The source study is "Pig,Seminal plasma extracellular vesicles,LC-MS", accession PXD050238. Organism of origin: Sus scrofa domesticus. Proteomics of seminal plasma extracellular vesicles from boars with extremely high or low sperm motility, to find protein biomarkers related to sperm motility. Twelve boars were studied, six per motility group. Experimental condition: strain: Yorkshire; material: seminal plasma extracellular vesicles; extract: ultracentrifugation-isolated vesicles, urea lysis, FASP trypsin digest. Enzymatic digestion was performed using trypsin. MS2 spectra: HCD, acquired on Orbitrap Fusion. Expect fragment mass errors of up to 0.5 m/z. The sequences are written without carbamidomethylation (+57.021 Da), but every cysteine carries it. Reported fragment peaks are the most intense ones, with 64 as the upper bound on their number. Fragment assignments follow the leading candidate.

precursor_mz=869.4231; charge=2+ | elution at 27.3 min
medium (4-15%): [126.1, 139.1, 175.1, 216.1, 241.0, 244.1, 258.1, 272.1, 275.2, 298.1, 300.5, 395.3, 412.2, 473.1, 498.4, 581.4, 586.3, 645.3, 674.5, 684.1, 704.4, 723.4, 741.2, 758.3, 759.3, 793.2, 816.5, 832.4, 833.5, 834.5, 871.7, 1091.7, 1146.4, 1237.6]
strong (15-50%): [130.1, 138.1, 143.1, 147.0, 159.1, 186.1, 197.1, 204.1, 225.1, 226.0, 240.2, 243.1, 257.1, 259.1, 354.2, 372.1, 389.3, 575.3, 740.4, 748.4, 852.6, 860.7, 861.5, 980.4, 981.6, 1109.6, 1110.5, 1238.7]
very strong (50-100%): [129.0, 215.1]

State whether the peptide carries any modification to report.
No.

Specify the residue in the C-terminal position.
K, lysine.

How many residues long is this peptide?
The peptide is 13 residues long.

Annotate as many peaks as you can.
y(1) +K: 147.0
y(2) +K: 275.2
y(3) +N: 389.3
y(4) +W: 575.3
y(5) +E: 704.4
y(6) +E: 833.5
y(7) +F: 980.4
y(8) +E: 1109.6
y(9) +K: 1237.6
y(11)^2+ +EE: 748.4
b(2) +EI: 243.1
b(3) +E: 372.1
b(6) +EKE: 758.3
y(1)-18: 129.0
y(2)-18: 257.1
b(2)-18: 225.1
b(9)-17: 1146.4
a(2): 215.1
a(4): 473.1
precursor-18^2+: 860.7
imm(W): 159.1
y(7) M+1: 981.6
y(8) M+1: 1110.5

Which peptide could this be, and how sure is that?
EIEEKEFEEWNKK (almost certain, 99%)